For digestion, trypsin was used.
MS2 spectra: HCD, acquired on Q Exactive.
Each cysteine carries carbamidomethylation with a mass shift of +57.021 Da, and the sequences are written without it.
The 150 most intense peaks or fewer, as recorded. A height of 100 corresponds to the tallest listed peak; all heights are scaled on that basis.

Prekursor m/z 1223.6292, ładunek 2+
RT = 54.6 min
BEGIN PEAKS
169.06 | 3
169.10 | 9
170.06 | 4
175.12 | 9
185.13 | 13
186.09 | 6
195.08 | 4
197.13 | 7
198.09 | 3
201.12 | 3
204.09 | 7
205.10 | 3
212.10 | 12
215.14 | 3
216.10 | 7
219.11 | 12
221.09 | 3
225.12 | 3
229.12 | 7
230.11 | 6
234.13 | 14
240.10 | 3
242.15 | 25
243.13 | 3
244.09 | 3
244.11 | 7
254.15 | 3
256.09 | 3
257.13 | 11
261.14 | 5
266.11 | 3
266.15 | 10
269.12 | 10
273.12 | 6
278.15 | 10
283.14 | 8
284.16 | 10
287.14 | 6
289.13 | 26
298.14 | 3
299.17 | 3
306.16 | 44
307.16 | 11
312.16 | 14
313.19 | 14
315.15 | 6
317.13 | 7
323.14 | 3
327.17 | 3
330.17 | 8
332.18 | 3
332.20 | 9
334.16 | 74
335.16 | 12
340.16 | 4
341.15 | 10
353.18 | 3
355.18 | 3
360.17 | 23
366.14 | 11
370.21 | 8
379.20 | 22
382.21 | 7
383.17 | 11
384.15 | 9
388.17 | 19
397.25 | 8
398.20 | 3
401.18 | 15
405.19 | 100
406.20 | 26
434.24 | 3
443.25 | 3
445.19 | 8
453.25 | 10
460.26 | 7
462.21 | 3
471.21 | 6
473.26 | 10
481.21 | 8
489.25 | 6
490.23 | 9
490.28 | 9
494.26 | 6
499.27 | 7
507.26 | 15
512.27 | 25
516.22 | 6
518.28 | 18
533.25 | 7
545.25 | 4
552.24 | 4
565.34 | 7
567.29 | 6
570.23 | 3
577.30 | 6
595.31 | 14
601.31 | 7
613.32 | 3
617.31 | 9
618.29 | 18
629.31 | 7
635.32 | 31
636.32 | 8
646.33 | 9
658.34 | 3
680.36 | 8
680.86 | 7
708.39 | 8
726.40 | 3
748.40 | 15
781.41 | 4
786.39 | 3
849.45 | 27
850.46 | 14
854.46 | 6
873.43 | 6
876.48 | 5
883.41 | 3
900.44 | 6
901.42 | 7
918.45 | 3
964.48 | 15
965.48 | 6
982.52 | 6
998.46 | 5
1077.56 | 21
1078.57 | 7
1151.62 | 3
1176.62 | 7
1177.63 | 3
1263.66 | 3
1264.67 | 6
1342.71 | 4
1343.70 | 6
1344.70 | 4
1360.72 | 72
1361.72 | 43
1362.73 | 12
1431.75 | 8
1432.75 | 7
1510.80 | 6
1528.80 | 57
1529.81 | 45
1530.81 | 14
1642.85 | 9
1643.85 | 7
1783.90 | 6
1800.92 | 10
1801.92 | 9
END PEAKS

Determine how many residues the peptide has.
The peptide is 22 residues long.

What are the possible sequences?
WFALQGTNPAPSVLDTIQQTMK
Match probability: 99%
Lower-ranked matches: none

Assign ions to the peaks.
405.19 is b3+ | 334.16 is b2+ | 1360.72 is y12+ | 1528.80 is y14+ | 1529.81 is y14+ isotope | 306.16 is a2+ | 1361.72 is y12+ isotope | 635.32 is y5+ | 849.45 is y7+ | 406.20 is b3+ isotope | 242.15 is internal LQ | 512.27 is internal PSVLD | 379.20 is y3+ | 1077.56 is y9+ | 518.28 is b4+ | 618.29 is y5-NH3+ | 748.40 is y6+ | 507.26 is y4+ | 401.18 is internal QGTN | 964.48 is y8+ | 1530.81 is y14+ 2nd isotope | 312.16 is internal LDT-H2O | 850.46 is y7+ isotope | 313.19 is internal ALQ | 185.13 is internal AL | 335.16 is b2+ isotope | 1362.73 is y12+ 2nd isotope | 212.10 is internal NP | 219.11 is internal FA | 257.13 is internal QQ | 307.16 is a2+ isotope | 284.16 is internal PSV | 269.12 is internal QGT-H2O | 266.15 is internal PAP | 1800.92 is y17+ | 278.15 is y2+ | 617.31 is y5-H2O+ | 169.10 is internal PA | 332.20 is internal FAL | 490.23 is y4-NH3+ | 490.28 is a4+ | 1642.85 is y15+ | 1801.92 is y17+ isotope | 646.33 is b5+ | 370.21 is internal IQQ | 636.32 is y5+ isotope | 330.17 is internal LDT | 397.25 is internal PSVL | 1431.75 is y13+ | 283.14 is internal NPA | 197.13 is internal TI-H2O | 1643.85 is y15+ isotope | 1078.57 is y9+ isotope | 1432.75 is y13+ isotope | 565.34 is internal PAPSVL | 460.26 is internal FALQ | 629.31 is b5-NH3+ | 901.42 is b8-NH3+ | 216.10 is internal TN | 1176.62 is y10+ | 229.12 is internal LD | 900.44 is b8-H2O+ | 230.11 is internal QT | 489.25 is y4-H2O+ | 287.14 is internal QGT | 965.48 is y8+ isotope | 1783.90 is y17-NH3+ | 273.12 is internal GTN | 186.09 is internal QG | 1510.80 is y14-H2O+ | 1342.71 is y12-H2O+ | 918.45 is b8+ | 201.12 is internal LD-CO | 353.18 is internal PAPS | 786.39 is b7-H2O+ | 299.17 is internal LQG | 198.09 is internal TN-H2O | 613.32 is internal PSVLDT | 1263.66 is y11+ | 443.25 is internal LDTI | 215.14 is internal TI | 1177.63 is y10+ isotope

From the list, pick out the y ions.
y2, y3, y4, y5, y6, y7, y8, y9, y10, y11, y12, y13, y14, y15 and y17.